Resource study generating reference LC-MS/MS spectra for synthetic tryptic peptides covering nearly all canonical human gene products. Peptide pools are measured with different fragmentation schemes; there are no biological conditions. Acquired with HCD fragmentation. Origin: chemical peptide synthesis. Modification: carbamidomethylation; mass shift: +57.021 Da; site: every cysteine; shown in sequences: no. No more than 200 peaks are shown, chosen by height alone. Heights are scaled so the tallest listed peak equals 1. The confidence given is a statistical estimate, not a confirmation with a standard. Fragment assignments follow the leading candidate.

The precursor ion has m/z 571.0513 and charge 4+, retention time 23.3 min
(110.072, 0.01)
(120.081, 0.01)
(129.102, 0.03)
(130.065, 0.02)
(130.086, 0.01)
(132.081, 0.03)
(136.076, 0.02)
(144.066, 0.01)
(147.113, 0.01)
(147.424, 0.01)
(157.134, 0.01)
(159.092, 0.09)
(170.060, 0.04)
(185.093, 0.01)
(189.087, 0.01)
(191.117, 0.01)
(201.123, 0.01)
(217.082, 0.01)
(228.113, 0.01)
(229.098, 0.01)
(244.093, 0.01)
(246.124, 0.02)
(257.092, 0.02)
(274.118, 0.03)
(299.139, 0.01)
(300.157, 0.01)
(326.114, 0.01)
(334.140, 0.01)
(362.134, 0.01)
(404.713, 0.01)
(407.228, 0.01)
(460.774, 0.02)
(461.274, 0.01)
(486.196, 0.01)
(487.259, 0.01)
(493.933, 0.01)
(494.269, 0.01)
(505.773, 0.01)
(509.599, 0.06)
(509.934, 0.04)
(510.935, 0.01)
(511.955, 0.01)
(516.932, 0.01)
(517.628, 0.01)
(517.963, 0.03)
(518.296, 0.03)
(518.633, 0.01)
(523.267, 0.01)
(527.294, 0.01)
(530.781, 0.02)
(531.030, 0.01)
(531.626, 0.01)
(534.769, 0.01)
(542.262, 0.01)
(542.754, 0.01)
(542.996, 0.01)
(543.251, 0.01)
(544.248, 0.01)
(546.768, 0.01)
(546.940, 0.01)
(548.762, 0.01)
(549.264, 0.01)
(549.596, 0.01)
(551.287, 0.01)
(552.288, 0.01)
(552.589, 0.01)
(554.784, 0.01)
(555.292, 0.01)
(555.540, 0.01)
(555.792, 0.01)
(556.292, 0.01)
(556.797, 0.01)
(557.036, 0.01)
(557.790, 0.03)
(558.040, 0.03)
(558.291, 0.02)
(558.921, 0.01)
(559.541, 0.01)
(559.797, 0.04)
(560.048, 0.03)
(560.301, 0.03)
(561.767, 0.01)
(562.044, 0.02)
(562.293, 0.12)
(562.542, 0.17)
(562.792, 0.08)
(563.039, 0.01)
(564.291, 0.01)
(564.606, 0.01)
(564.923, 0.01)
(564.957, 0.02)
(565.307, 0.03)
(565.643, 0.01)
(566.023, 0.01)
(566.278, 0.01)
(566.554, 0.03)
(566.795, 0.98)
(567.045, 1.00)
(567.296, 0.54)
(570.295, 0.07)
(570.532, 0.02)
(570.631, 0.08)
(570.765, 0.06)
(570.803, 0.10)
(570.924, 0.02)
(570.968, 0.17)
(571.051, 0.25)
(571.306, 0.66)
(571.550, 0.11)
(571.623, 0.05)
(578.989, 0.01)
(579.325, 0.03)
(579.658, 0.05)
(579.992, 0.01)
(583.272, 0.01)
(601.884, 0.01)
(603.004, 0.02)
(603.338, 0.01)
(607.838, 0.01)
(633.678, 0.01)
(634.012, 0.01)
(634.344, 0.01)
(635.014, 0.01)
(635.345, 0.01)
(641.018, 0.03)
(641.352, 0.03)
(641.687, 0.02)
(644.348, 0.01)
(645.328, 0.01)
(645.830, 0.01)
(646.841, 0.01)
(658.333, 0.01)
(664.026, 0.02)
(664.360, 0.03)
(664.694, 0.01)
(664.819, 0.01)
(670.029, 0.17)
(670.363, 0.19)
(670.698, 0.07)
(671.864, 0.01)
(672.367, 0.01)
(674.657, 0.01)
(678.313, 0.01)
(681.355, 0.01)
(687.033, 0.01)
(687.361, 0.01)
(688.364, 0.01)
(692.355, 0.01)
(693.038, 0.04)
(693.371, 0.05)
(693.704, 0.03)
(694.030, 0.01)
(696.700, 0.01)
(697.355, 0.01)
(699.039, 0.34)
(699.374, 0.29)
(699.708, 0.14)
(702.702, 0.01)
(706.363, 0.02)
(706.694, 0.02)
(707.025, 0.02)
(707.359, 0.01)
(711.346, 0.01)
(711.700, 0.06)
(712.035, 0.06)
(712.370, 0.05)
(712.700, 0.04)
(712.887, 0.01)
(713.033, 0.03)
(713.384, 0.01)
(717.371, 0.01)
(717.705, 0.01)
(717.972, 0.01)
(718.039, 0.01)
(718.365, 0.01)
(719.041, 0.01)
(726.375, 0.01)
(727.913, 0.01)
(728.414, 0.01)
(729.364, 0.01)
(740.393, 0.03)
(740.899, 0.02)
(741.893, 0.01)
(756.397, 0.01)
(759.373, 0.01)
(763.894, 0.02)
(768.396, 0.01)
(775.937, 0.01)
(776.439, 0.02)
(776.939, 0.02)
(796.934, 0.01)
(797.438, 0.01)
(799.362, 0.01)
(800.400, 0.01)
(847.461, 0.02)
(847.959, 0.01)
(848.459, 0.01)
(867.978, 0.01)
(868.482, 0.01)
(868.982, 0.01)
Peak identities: y1 +K 147.113; y3 +PY 407.228; y5 +EK 664.360; y7(2+) +SG 404.713; y10(2+) +RIH 607.838; y11(2+) +Q 671.864; y12(2+) +H 740.393; y12(3+) 493.933; y13(2+) +I 796.934; y13(3+) 531.626; y14(2+) +T 847.461; y14(3+) 565.307; y15(3+) +L 603.004; y16(3+) +N 641.018; y17(3+) +S 670.029; y18(3+) +S 699.039; b2 +WS 274.118; y1-H2O 129.102; y1-NH3 130.086; a2 246.124; parent-H2O(4+) 566.554; parent-NH3(4+) 566.795; parent(4+) 571.051; immonium H 110.072; immonium Y 136.076; immonium W 159.092; y12(3+)+i 494.269; y14(3+)+i 565.643; parent-NH3(4+)+i 567.045; parent-NH3(4+)+2i 567.296; parent(4+)+i 571.306; y15(3+)+i 603.338; y16(3+)+i 641.352; y16(3+)+2i 641.687; y17(3+)+i 670.363; y17(3+)+2i 670.698; y11(2+)+i 672.367; y18(3+)+i 699.374; y18(3+)+2i 699.708; y12(2+)+i 740.899; y13(2+)+i 797.438; y14(2+)+i 847.959; y14(2+)+2i 848.459
Likeliest peptide: WSSNLTIHQRIHSGEKPYK - very high
Modifications: none